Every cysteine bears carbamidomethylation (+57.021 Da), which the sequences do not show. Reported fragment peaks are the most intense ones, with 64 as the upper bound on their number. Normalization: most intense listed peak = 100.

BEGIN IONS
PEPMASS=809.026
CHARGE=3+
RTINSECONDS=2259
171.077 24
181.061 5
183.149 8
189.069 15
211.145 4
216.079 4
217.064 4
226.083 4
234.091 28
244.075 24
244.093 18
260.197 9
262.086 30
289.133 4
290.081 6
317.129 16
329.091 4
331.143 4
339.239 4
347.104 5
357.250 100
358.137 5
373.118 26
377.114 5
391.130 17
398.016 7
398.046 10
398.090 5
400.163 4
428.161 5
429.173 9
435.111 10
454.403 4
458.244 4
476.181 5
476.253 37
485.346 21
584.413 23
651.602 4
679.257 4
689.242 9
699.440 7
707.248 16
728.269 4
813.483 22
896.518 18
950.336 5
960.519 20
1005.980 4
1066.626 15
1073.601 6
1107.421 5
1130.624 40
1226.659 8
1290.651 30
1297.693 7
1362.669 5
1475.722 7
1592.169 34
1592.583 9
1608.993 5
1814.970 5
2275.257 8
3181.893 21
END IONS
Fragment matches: 260.197 (y2 +LK), 357.250 (y3 +P), 485.346 (y4 +K), 584.413 (y5 +V), 699.440 (y6 +D), 813.483 (y7 +N), 960.519 (y8 +M[Oxidation]), 1073.601 (y9 +L), 1130.624 (y10 +G), 1290.651 (y11 +C), 1475.722 (y13 +NA), 262.086 (b2 +CT), 391.130 (b3 +E), 707.248 (b6 +CGV), 950.336 (b8 +NE), 339.239 (y3-H2O), 896.518 (y8-CH4SO), 1066.626 (y10-CH4SO), 1226.659 (y11-CH4SO), 1297.693 (y12-CH4SO), 244.075 (b2-H2O), 373.118 (b3-H2O), 689.242 (b6-H2O), 234.091 (a2), 679.257 (a6), 183.149 (int PL-CO), 211.145 (int PL), 226.083 (int NE-H2O), 244.093 (int NE), 290.081 (int EC), 317.129 (int CGV), 329.091 (int ECG-H2O), 331.143 (int CGL), 347.104 (int ECG), 358.137 (int NEN), 377.114 (int M[Oxidation]ND), 429.173 (int NENA), 476.181 (int M[Oxidation]NDV)
Proposed sequence: CTECGVNENACGLM[Oxidation]NDVKPLK (confidence 0.99)
Cleavages seen: 14 of 20 | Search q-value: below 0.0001 | Precursor neutral mass: 2424.056 Da | Residues whose order the peaks leave open: C1-T2, C4-V6, N7-E8, N9-A10, L20-K21

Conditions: Organism: Schistosoma mansoni. Conditions of this sample: material: esophageal fragment; time: adult, 45 days after mouse infection. The digestion used trypsin.